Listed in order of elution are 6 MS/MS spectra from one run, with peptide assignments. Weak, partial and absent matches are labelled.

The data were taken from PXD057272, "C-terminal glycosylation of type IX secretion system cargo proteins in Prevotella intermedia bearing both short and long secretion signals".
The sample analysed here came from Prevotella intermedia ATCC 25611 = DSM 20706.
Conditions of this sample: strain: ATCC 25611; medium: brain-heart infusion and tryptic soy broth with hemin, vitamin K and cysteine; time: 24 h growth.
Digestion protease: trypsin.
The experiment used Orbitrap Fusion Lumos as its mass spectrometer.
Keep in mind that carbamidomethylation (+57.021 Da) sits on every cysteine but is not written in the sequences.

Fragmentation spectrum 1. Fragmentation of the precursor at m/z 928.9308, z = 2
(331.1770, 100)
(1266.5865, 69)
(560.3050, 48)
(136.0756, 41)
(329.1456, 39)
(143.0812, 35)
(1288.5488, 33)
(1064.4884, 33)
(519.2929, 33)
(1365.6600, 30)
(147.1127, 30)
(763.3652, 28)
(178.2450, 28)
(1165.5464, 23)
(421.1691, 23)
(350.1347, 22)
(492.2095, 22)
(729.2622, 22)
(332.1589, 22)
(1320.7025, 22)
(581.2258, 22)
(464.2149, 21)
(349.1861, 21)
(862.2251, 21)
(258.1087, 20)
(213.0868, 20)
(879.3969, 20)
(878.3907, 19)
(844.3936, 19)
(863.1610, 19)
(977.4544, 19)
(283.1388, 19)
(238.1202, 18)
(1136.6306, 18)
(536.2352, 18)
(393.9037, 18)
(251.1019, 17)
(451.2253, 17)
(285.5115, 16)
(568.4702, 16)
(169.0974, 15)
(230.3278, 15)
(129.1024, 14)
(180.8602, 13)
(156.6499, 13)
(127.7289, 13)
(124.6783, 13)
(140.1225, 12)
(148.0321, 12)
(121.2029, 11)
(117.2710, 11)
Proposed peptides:
  AAADYVTTSVDEDGIW(+15.99)K, 90%
Modified residues: oxidation on W16; Chemical formula: C81H121N19O31; Bonds covered: 12 of 16; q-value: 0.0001
Matched peaks: y1-H2O (129.1024); immonium Y (136.0756); b2 (143.0812); y1 (147.1127); internal AAD (258.1087); b4 (329.1456); y2-H2O (331.1770); y2-NH3 (332.1589); y2 (349.1861); internal ADY (350.1347); internal AADY (421.1691); a5 (464.2149); b5 (492.2095); y4 (519.2929); y6 (763.3652); y7 (878.3907); y7 isotope (879.3969); y8 (977.4544); y9 (1064.4884); y10 (1165.5464); y11 (1266.5865); y12 (1365.6600)

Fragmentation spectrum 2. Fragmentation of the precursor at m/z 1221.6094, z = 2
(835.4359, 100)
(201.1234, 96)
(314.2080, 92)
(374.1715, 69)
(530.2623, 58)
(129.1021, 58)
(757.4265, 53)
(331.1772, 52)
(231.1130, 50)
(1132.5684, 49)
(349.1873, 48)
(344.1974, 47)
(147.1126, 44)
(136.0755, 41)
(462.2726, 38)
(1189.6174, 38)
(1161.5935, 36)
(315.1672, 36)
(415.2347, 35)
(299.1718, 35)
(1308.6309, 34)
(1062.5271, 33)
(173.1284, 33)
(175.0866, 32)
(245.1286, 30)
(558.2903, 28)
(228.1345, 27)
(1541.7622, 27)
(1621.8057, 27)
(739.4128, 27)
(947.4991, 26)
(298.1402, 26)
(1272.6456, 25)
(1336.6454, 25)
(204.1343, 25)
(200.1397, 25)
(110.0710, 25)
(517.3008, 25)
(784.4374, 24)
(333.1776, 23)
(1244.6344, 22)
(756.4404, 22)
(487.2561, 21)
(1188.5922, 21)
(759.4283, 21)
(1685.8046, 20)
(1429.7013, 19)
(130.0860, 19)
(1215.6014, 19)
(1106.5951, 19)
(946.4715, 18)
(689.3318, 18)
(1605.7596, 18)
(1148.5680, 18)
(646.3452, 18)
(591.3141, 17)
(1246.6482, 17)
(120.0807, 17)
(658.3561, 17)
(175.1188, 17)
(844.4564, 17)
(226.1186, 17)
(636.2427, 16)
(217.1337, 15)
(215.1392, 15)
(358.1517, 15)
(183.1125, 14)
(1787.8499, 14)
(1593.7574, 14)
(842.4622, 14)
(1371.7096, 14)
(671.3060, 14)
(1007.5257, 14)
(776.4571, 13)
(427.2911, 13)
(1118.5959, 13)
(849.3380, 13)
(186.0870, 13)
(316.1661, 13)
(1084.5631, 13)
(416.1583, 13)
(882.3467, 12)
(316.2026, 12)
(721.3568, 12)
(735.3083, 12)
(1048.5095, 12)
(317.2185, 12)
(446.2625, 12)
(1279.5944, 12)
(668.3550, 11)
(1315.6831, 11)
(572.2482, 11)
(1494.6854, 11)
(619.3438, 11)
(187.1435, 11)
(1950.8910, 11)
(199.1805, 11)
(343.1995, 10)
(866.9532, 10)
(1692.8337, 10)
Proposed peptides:
  (+26.02)-FGLADKVSYVSTGGGAM(+15.99)LEAIEGK, 90%
Modified residues: an acetaldehyde adduct on the N-terminus and oxidation on M17; Bonds covered: 17 of 23; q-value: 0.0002
Matched peaks: immonium F (120.0807); y1-H2O (129.1021); y1-NH3 (130.0860); immonium Y (136.0755); y1 (147.1126); internal GGA (186.0870); y2 (204.1343); b2 (231.1130); y3-H2O (315.1672); a3 (316.2026); y3 (333.1776); internal DKV (343.1995); b3 (344.1974); b4 (415.2347); y4 (446.2625); y5 (517.3008); b5 (530.2623); y6 (646.3452); b6 (658.3561); b7-H2O (739.4128); b7 (757.4265); y7 (759.4283); y8-CH4SO (842.4622); b8 (844.4564); b9 (1007.5257); y12-CH4SO (1084.5631); b10 (1106.5951); y12 (1148.5680); p-CH4SO^2+ (1189.6174); y14-CH4SO (1272.6456); y14 (1336.6454); y15-CH4SO (1371.7096); y17-CH4SO (1621.8057); y17 (1685.8046)

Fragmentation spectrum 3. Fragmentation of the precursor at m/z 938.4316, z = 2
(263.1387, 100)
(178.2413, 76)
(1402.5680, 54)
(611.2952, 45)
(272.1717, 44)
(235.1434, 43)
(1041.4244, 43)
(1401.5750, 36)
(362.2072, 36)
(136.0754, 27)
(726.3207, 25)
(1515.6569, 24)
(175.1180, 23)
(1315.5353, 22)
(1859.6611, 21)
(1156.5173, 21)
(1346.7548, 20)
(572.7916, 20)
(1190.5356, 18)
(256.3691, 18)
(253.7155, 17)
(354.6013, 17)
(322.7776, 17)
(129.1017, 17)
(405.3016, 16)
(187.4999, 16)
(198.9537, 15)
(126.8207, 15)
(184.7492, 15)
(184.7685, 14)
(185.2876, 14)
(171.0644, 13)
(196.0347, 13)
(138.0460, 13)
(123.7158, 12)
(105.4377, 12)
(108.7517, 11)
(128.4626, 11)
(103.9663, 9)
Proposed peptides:
  VYVLSCIAEDDSW(+15.99)FR, 70%
Matched peaks: immonium Y (136.0754); y1 (175.1180); a2 (235.1434); b2 (263.1387); b3 (362.2072); y4 (611.2952); y5 (726.3207); y8 (1041.4244); y11 (1401.5750); y11 isotope (1402.5680)

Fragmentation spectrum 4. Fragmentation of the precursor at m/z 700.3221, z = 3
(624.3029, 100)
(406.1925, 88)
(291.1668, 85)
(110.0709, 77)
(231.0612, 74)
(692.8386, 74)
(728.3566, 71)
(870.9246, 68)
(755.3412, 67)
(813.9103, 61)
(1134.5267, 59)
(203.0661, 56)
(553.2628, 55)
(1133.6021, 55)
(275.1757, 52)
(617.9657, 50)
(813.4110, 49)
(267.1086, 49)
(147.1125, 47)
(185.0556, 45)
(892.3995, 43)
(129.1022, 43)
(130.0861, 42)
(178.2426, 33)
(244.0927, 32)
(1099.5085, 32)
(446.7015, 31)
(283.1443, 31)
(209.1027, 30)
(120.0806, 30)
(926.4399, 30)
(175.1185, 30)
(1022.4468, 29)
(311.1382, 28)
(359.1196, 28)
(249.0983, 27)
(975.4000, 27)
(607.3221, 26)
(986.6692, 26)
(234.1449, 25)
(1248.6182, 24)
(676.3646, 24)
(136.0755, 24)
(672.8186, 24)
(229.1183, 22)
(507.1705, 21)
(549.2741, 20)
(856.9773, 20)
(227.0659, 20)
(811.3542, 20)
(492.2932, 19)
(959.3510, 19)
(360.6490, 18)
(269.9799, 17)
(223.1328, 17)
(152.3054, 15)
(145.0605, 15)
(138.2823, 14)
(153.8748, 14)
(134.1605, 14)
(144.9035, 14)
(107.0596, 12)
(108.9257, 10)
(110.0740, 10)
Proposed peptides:
  DDQDGLAHLLEHMAFN(+0.98)GSK, 99%
Modified residues: deamidation on N16; Chemical formula: C89H135N25O32S; Bonds covered: 14 of 18; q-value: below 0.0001
Matched peaks: immonium H (110.0709); immonium F (120.0806); y1-H2O (129.1022); y1-NH3 (130.0861); internal GS (145.0605); y1 (147.1125); a2 (203.0661); internal AH (209.1027); b2 (231.0612); y2 (234.1449); internal DQ (244.0927); internal EH-H2O (249.0983); internal EH (267.1086); y3 (291.1668); b3 (359.1196); y4 (406.1925); y8^2+ (446.7015); y5 (553.2628); y6 (624.3029); b12^2+ (672.8186); y12^2+ (692.8386); y13^2+ (728.3566); y7 (755.3412); y15^2+ (813.4110); y15^2+ isotope (813.9103); y16^2+ (870.9246); y8 (892.3995); y17-NH3^2+ (926.4399); y10 (1134.5267)

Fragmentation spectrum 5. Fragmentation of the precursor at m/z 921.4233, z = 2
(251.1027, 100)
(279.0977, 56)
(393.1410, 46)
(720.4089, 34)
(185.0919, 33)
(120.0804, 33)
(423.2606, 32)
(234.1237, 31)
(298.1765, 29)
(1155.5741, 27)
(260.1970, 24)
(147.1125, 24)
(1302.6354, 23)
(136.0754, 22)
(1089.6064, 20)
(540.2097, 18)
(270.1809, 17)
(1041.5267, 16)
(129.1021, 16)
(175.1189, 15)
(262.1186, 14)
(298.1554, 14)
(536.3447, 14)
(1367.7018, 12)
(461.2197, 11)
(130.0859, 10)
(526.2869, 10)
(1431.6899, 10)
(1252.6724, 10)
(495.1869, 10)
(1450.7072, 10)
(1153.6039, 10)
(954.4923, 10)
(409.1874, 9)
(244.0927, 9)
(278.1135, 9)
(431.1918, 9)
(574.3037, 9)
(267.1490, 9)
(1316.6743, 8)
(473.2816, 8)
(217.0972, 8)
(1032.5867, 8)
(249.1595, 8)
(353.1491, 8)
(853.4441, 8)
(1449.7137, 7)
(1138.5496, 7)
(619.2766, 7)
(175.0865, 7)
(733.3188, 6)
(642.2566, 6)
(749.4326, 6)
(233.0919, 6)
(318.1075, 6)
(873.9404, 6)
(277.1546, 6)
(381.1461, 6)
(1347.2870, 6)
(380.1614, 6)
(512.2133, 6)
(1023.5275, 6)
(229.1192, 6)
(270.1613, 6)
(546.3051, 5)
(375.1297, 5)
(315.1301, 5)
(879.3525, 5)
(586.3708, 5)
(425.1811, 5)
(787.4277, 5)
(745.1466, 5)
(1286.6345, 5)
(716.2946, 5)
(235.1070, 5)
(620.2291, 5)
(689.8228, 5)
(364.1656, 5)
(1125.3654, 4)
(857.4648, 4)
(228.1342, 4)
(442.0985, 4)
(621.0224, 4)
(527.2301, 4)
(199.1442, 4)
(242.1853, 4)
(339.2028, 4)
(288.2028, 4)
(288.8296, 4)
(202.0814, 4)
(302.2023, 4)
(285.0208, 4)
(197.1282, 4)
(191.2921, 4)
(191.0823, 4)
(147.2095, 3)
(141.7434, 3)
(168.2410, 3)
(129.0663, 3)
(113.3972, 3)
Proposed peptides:
  DYNFFNSTDW(+15.99)LYLK, 75%
Matched peaks: immonium F (120.0804); y1-H2O (129.1021); y1-NH3 (130.0859); immonium Y (136.0754); y1 (147.1125); internal NS (202.0814); internal NF-CO (234.1237); y2-H2O (242.1853); internal LY-CO (249.1595); a2 (251.1027); y2 (260.1970); internal NF (262.1186); internal LY (277.1546); internal YN (278.1135); b2 (279.0977); internal DW(+15.99) (318.1075); b3-H2O (375.1297); b3 (393.1410); internal NFF (409.1874); y3 (423.2606); internal YNF (425.1811); internal DW(+15.99)L (431.1918); a4 (512.2133); y4 (536.3447); b4 (540.2097); y6 (853.4441); y7 (954.4923); y8 (1041.5267); y9-NH3 (1138.5496); y9 (1155.5741); y10 (1302.6354); y11-H2O (1431.6899); y11 (1449.7137); y11 isotope (1450.7072)

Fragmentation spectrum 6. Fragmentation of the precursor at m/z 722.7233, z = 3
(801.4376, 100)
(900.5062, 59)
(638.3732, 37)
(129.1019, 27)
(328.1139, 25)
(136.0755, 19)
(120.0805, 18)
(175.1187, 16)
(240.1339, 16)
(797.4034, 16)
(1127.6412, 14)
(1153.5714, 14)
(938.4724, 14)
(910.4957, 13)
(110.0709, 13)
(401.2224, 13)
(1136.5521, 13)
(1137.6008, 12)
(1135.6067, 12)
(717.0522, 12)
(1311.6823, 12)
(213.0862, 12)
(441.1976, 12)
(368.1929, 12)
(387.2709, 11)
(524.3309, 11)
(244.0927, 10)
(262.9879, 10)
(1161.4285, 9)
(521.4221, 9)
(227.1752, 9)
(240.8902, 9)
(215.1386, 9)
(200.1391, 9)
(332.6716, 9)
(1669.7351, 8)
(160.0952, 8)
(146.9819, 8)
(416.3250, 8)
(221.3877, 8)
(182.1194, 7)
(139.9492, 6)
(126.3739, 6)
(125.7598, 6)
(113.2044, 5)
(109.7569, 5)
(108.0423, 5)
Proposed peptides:
  (+26.02)-EGDIEKVIENIVYNHLVR, 90%
Modified residues: an acetaldehyde adduct on the N-terminus; Bonds covered: 13 of 17; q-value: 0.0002
Matched peaks: immonium H (110.0709); immonium Y (136.0755); y1 (175.1187); b2 (213.0862); internal EN (244.0927); b3 (328.1139); y3 (387.2709); y6^2+ (401.2224); b4 (441.1976); y4 (524.3309); y5 (638.3732); p-NH3^3+ (717.0522); b7 (797.4034); y6 (801.4376); y7 (900.5062); b8 (910.4957); b16-NH3^2+ (938.4724); y9 (1127.6412); b10-NH3 (1136.5521); b10 (1153.5714)